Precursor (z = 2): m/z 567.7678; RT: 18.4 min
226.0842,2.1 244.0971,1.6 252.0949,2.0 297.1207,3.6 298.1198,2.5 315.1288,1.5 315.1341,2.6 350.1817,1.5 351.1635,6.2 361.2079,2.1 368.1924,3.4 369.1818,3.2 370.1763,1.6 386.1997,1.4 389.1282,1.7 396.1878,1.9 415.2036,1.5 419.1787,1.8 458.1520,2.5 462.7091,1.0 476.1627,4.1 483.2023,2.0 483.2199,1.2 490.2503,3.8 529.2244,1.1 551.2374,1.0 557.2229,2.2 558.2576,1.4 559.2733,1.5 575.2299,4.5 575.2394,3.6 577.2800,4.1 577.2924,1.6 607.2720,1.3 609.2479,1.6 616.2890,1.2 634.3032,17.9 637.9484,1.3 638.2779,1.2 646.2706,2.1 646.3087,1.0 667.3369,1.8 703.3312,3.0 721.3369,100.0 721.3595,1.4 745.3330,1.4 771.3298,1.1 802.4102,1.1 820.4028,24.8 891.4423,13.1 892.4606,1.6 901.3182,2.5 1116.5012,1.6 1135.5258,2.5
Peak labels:
361.2079: y3 +DVK
490.2503: y4 +E
577.2800: y5 +S
634.3032: y6 +G
721.3369: y7 +S
820.4028: y8 +V
891.4423: y9 +A
315.1288: b3 +ENA
558.2576: b6 +VSG
559.2733: y5-H2O
616.2890: y6-H2O
703.3312: y7-H2O
226.0842: b2-H2O
297.1207: b3-H2O
396.1878: b4-H2O
483.2199: b5-H2O
389.1282: int GSED
Top candidate: ENAVSGSEDVK 99%
Calculated monoisotopic mass: 1133.5200 Da
Mass error: +0.9 ppm
Share of listed intensity explained: 71%
Bond coverage: 7 of 10
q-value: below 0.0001
Stretches of unproven order: E1-N2, D9-K11

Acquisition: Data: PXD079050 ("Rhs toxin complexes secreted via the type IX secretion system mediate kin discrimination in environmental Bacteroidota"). The sample material stems from Chryseobacterium nematophagum. Recorded for this sample: material: culture supernatant (secreted proteins); genotype: wild type; time: overnight culture; extract: TCA precipitation. Proteolytic enzyme: trypsin. Instrument of acquisition: timsTOF HT.